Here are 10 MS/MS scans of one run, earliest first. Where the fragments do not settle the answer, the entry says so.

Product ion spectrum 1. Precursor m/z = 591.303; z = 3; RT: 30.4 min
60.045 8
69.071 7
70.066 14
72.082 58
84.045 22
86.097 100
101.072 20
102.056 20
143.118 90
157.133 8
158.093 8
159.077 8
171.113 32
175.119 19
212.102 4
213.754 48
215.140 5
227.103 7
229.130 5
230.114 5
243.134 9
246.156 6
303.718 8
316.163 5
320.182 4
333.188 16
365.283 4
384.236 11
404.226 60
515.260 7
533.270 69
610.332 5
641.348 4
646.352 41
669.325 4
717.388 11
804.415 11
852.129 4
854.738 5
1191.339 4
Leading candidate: AVGRPETQESAIEASAR
Probability correct: 0.99
Lower-ranked matches: none found
Chemical formula: C72H122N24O28; Calculated mass: 1770.8860 Da; Intensity explained: 87%; Protein: Threonine dehydrogenase or Mannitol dehydrogenase (Mdh) (FTRO_0013510, A0A3F3GZ18)
Fragment annotation: imm S 60.045, imm P 70.066, imm V 72.082, imm E-H2O 84.045, imm L/I 86.097, imm Q 101.072, imm E 102.056, a2 143.118, y1-NH3 158.093, SA internal 159.077, b2 171.113, y1 175.119, TQ-H2O internal 212.102, IE-CO internal 215.140, PE internal 227.103, y2-NH3 229.130, TQ internal 230.114, IE internal 243.134, y2 246.156, y3-NH3 316.163, y3 333.188, b4 384.236, y4 404.226, y5-H2O 515.260, y5 533.270, b6 610.332, y6 646.352, y7 717.388, y8 804.415

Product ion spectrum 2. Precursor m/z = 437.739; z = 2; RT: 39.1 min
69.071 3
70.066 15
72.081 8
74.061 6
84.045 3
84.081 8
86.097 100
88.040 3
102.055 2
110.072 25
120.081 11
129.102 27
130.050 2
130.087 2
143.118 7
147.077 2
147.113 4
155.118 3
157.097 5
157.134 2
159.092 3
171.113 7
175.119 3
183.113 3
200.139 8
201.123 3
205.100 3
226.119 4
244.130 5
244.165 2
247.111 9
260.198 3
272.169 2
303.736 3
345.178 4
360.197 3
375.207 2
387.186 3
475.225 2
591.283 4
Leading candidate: LGITDKPM
Probability correct: 0.40
Lower-ranked matches: none found
Fragment annotation: imm P 70.066, imm T 74.061, imm K-NH3 84.081, imm L/I 86.097, imm D 88.040, a2 143.118, b2 171.113, DK internal 244.130, y2 247.111, TDK internal 345.178, y3 375.207, GITD internal 387.186, y5 591.283

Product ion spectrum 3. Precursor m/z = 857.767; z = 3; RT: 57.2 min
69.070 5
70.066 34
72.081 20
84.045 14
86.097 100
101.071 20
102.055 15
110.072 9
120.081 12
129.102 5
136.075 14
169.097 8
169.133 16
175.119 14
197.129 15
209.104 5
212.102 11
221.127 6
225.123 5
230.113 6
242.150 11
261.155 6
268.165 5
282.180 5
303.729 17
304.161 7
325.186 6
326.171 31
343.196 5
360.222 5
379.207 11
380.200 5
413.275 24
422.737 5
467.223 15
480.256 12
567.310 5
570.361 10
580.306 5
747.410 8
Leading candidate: QLHTPVAPVEIQTFADNEIYER with an M+1 precursor
Probability correct: 0.85
Lower-ranked matches: none found
Chemical formula: C115H176N30O37; Calculated mass: 2569.2813 Da; Intensity explained: 82%
Fragment annotation: imm P 70.066, imm V 72.081, imm E-H2O 84.045, imm L/I 86.097, a1 101.071, imm E 102.055, imm H 110.072, imm F 120.081, imm Y 136.075, AP internal 169.097, PV-CO internal 169.133, y1 175.119, PV internal 197.129, QT-H2O internal 212.102, b2-NH3 225.123, QT internal 230.113, b2 242.150, PVA internal 268.165, y2 304.161, IQT-H2O internal 325.186, PVE internal 326.171, IQT internal 343.196, b3 379.207, b8^2 422.737, y3 467.223, b4 480.256, PVEIQ internal 567.310, y4 580.306, b7 747.410

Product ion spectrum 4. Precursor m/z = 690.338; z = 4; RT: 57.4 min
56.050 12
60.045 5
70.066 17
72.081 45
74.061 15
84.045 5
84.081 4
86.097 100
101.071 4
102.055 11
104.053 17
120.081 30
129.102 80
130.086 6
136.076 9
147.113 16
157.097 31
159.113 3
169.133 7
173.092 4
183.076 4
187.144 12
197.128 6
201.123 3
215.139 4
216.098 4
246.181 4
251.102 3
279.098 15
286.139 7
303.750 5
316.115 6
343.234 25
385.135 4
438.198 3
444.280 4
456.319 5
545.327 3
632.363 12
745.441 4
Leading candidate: GVEADSVTISEDYRPDFMLSTTPVK with an M+1 precursor
Probability correct: 0.90
Lower-ranked matches: none found
Chemical formula: C120H189N29O43S; Calculated mass: 2756.3215 Da; Intensity explained: 91%
Fragment annotation: imm S 60.045, imm P 70.066, imm V 72.081, y1^2 74.061, imm E-H2O 84.045, imm K-NH3 84.081, imm L/I 86.097, imm E 102.055, imm M 104.053, imm F 120.081, a2 129.102, y1-NH3 130.086, imm Y 136.076, y1 147.113, b2 157.097, PV-CO internal 169.133, TI-CO internal 187.144, PV internal 197.128, VT internal 201.123, TI internal 215.139, y2 246.181, DY-CO internal 251.102, DY internal 279.098, b3 286.139, EAD internal 316.115, y3 343.234, y4 444.280, y5 545.327, y6 632.363, y7 745.441

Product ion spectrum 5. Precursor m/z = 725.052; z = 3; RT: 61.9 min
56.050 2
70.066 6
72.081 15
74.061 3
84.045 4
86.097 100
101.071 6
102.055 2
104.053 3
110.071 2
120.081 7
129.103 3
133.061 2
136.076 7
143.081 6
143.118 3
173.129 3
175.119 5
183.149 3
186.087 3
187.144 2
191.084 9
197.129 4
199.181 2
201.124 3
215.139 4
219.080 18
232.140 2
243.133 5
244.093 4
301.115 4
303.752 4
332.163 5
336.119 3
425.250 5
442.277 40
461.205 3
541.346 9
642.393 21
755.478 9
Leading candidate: SMIEQSNTIDQGLLTVPLGR with an M+1 precursor
Probability correct: 0.45
Lower-ranked matches: SMIEQSNTLDQGLLTVPLGR with an M+1 precursor, probability 0.45
Fragment annotation under the best match: imm P 70.066, imm V 72.081, imm T 74.061, imm E-H2O 84.045, imm L/I 86.097, imm Q 101.071, imm E 102.055, imm M 104.053, TV-CO internal 173.129, y1 175.119, QG internal 186.087, TI-CO internal 187.144, a2 191.084, VP internal 197.129, TV internal 201.124, TI internal 215.139, b2 219.080, y2 232.140, IE internal 243.133, DQ internal 244.093, DQG internal 301.115, b3 332.163, y4-NH3 425.250, y4 442.277, b4 461.205, y5 541.346, y6 642.393, y7 755.478

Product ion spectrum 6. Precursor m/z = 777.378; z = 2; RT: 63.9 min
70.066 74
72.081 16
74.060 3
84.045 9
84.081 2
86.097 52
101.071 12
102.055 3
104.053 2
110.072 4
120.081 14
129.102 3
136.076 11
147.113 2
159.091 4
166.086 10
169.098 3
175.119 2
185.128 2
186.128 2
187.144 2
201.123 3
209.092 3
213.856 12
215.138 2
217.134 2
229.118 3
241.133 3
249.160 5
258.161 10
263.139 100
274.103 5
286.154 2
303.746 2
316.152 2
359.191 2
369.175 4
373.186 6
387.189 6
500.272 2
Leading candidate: IDSALYNGDTIQPF
Probability correct: 0.75
Lower-ranked matches: none found
Fragment annotation: imm P 70.066, imm T 74.060, imm Q-NH3 84.045, imm L/I 86.097, imm Q 101.071, imm F 120.081, imm Y 136.076, y1 166.086, AL internal 185.128, TI-CO internal 187.144, a2 201.123, TI internal 215.138, b2 229.118, y2 263.139, DSA internal 274.103, b3 316.152, a4 359.191, b4-H2O 369.175, y3-H2O 373.186, b4 387.189, b5 500.272

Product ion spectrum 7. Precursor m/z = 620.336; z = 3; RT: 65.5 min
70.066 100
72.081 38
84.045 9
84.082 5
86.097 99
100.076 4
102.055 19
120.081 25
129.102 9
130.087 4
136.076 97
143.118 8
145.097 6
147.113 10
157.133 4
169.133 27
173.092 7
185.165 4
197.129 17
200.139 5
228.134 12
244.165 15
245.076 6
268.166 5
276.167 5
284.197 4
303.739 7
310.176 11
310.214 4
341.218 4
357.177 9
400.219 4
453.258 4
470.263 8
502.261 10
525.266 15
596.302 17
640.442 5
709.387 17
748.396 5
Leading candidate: ATLNLEFYPVLAGSAYK with an M+2 precursor
Probability correct: 0.99
Lower-ranked matches: none found
Chemical formula: C88H133N19O25; Calculated mass: 1855.9720 Da; Intensity explained: 89%; Protein: Elongation factor G (fusA, A0A3F3HA15)
Fragment annotation: imm P 70.066, imm V 72.081, imm E-H2O 84.045, imm K-NH3 84.082, imm L/I 86.097, imm E 102.055, imm F 120.081, y1-H2O 129.102, y1-NH3 130.087, imm Y 136.076, a2 145.097, y1 147.113, PV-CO internal 169.133, b2 173.092, PV internal 197.129, LN-CO internal 200.139, LN internal 228.134, b3-H2O 268.166, VLA internal 284.197, y2 310.176, PVL internal 310.214, LNL internal 341.218, NLE internal 357.177, b4 400.219, y9^2 453.258, LNLE internal 470.263, y5 525.266, y6 596.302, y7 709.387

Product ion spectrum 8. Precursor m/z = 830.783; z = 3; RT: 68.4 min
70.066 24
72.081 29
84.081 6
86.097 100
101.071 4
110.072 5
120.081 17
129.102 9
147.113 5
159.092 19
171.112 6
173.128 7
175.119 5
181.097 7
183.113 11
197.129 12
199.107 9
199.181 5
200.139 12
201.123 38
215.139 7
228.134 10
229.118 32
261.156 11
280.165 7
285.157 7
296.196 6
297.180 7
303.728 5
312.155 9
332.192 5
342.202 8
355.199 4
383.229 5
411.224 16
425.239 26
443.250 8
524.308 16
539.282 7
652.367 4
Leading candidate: N[Deamidated]LITVPTVGTTIPHEVLGEWAGGK
Probability correct: 0.80
Lower-ranked matches: none found
Fragment annotation: imm P 70.066, imm V 72.081, imm K-NH3 84.081, imm L/I 86.097, imm H 110.072, y1-H2O 129.102, y1 147.113, imm W 159.092, LG internal 171.112, PT-H2O internal 181.097, VP internal 197.129, PT internal 199.107, a2 201.123, IT internal 215.139, b2 229.118, y3 261.156, y4 332.192, b3 342.202, PTVG internal 355.199, b4-H2O 425.239, b4 443.250, b5-H2O 524.308

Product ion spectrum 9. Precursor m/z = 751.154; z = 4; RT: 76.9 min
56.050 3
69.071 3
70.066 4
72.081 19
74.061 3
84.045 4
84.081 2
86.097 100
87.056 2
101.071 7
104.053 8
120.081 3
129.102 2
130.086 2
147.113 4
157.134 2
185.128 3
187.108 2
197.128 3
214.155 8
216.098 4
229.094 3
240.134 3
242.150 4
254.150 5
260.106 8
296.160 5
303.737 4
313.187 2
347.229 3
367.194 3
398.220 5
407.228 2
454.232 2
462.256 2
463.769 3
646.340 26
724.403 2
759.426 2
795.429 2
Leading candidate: QIAASLGTAILASVM[Oxidation]QSQINNNLPSDSLK with an M+1 precursor
Probability correct: 0.80
Lower-ranked matches: none found
Fragment annotation: imm P 70.066, imm V 72.081, y1^2 74.061, imm Q-NH3 84.045, imm K-NH3 84.081, imm L/I 86.097, imm N 87.056, a1 101.071, imm M 104.053, y1-H2O 129.102, y1-NH3 130.086, y1 147.113, IA-CO internal 157.134, IA internal 185.128, SV internal 187.108, a2 214.155, QS internal 216.098, NN internal 229.094, b2 242.150, b3-NH3 296.160, b3 313.187, y3 347.229, b4-NH3 367.194, b5-NH3 454.232, y4 462.256, y6 646.340, b8-H2O 724.403, y7 759.426, b9-H2O 795.429

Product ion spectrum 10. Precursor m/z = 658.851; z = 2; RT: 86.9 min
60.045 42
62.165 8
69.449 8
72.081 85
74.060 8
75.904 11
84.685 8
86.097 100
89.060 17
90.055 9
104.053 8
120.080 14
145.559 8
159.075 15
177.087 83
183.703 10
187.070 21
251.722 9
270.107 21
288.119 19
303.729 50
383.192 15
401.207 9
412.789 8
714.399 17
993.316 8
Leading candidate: DATILDLADLVSA
Probability correct: 0.90
Lower-ranked matches: none found
Chemical formula: C57H97N13O22; Calculated mass: 1315.6871 Da; Intensity explained: 70%; Protein: Large ribosomal subunit protein bL12 (rplL, A0A3F3H2B6)
Fragment annotation: imm S 60.045, imm V 72.081, imm T 74.060, imm L/I 86.097, y1 90.055, a2 159.075, y2 177.087, b2 187.070, b3-H2O 270.107, b3 288.119, b4-H2O 383.192, b4 401.207

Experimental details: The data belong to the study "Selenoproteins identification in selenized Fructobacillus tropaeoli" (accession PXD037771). The biological material was derived from Fructobacillus tropaeoli. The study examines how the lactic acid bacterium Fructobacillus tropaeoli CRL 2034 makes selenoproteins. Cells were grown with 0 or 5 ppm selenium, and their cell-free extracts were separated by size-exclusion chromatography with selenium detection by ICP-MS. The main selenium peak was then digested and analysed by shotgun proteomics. The sample: strain: CRL 2034; material: cell-free extract; medium: MRSf; time: 24 h growth; extract: size-exclusion chromatography selenium peak fraction, trypsin digest. Proteins were proteolysed with trypsin. Acquisition: HCD on Q Exactive HF.